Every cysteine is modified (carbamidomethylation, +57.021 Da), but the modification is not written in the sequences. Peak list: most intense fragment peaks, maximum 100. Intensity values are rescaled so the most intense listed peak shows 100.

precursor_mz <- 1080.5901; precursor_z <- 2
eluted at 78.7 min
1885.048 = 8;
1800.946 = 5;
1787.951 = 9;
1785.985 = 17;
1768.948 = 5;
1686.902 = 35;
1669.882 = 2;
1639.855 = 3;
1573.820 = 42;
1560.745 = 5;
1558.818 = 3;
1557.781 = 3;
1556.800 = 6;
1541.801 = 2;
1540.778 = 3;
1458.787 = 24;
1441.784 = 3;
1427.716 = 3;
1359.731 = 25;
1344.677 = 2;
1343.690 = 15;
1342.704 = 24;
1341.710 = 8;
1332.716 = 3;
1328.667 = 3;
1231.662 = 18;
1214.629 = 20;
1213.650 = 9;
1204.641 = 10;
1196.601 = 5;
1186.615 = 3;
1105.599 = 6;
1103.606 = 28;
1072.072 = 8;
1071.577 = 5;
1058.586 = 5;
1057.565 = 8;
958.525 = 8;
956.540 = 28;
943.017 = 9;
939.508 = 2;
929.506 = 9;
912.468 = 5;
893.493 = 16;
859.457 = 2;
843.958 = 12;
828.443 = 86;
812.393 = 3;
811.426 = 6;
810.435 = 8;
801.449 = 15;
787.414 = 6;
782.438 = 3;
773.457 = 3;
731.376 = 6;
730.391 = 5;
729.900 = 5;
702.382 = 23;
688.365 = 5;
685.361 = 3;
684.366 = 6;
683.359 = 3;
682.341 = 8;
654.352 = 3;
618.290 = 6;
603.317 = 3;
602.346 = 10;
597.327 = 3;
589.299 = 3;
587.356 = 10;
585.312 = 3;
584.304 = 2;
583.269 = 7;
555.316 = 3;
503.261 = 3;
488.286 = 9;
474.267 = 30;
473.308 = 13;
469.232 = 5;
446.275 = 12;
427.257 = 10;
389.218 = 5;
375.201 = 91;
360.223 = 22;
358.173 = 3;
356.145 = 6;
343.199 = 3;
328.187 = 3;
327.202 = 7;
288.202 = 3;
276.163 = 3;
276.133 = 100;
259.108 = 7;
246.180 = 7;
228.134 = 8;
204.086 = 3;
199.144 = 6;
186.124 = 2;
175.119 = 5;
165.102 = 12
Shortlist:
1) FQVVLDVQQFKPEEINVK (prob. 99%)
Share of listed intensity explained: 84%; Bonds covered: 14 of 17; From protein: SHSP domain-containing protein (100118094, A0A7M7TCA2); Measured neutral mass: 2159.166 Da; Order not shown by the fragments: F1-Q2, P12-E13, V17-K18
Fragment annotation: 276.13: b2, 375.20: b3, 828.44: y7, 1573.82: y13, 1686.90: y14, 474.27: b4, 1103.61: y9, 956.54: y8, 1359.73: y11, 1458.79: y12, 1342.70: y11-NH3, 702.38: b6, 360.22: y3, 1214.63: y10-NH3, 1231.66: y10, 1785.99: y15, 893.49: y15^2, 801.45: b7, 473.31: y4, 843.96: y14^2, 446.28: a4, 587.36: b5, 1204.64: b10, 427.26: int VVLD, 602.35: y5, 929.51: b8, 1213.65: y10-H2O, 943.02: y16^2, 1072.07: parent-NH3^2, 810.44: y7-H2O, 1885.05: y16, 1341.71: y11-H2O, 682.34: int PEEINV, 1057.57: b9, 228.13: int QV, 259.11: b2-NH3, 583.27: int PEEIN, 246.18: y2, 327.20: int QVV, 684.37: b6-H2O, 1556.80: y13-NH3, 787.41: y13^2, 199.14: int VV, 356.15: int PEE, 811.43: y7-NH3, 469.23: int PEEI, 1800.95: b15, 729.90: y12^2, 1768.95: y15-NH3, 1071.58: parent-H2O^2, 343.20: y3-NH3, 685.36: b6-NH3, 1558.82: b13, 503.26: int VQQF, 1186.62: b10-H2O, 328.19: int VLD, 773.46: a7, 1332.72: b11, 358.17: b3-NH3, 1541.80: b13-NH3, 939.51: y8-NH3

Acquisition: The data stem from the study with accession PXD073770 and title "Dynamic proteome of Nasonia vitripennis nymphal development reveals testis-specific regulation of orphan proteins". organism=Nasonia vitripennis. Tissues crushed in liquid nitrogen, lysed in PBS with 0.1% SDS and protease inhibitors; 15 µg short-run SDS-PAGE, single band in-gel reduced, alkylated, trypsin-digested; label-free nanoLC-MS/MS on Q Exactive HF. Proteolysis: trypsin. Data were collected on Q Exactive HF.